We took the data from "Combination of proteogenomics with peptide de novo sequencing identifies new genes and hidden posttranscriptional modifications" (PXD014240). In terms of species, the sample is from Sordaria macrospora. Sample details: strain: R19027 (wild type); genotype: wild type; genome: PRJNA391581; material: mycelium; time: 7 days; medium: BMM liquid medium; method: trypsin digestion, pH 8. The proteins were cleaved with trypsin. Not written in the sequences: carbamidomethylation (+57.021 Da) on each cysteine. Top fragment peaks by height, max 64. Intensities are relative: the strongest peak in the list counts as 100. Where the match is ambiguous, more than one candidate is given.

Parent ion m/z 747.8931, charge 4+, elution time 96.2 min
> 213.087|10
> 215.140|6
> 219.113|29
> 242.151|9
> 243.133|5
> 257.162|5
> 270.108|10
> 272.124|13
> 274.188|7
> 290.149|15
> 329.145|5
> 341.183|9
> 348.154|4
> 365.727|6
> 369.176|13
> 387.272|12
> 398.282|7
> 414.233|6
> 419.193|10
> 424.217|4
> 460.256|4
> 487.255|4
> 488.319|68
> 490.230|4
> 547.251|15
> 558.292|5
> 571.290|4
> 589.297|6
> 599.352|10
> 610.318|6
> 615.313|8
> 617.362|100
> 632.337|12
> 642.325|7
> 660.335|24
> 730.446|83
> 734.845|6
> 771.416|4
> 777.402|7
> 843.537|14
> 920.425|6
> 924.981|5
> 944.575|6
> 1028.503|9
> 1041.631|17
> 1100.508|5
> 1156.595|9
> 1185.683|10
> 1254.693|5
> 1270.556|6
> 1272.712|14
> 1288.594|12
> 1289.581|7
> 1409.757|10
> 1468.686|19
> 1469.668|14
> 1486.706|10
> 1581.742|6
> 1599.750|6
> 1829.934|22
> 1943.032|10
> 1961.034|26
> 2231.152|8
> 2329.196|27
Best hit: AFAEAGLPDGVIQYFHSGSPTIIETIVR [confident]
Mods: none
Chemical formula: C137H210N34O41
Monoisotopic mass: 2987.5393 Da
Share of listed intensity explained: 71%
Protein match: aldehyde dehydrogenase (NAD(+)) (SMACR_03754, A0A8S8ZIJ7)
Organism: Sordaria macrospora
Labelled peaks:
213.087,int(PD)
215.140,int(TI)
219.113,b2
242.151,int(IQ)
243.133,int(IE)
257.162,y2-NH3
270.108,int(PDG)
272.124,int(AEA)
274.188,y2
290.149,b3
329.145,int(AEAG)
348.154,int(FAE)
365.727,y6++
369.176,int(PDGV)
387.272,y3
419.193,b4
488.319,y4
490.230,b5
547.251,b6
599.352,y5-H2O
610.318,int(PDGVIQ)
617.362,y5
632.337,a7
642.325,b7-H2O
660.335,b7
730.446,y6
843.537,y7
944.575,y8
1028.503,b11
1041.631,y9
1156.595,y21-NH3++
1185.683,y11
1272.712,y12
1943.032,y17-H2O
1961.034,y17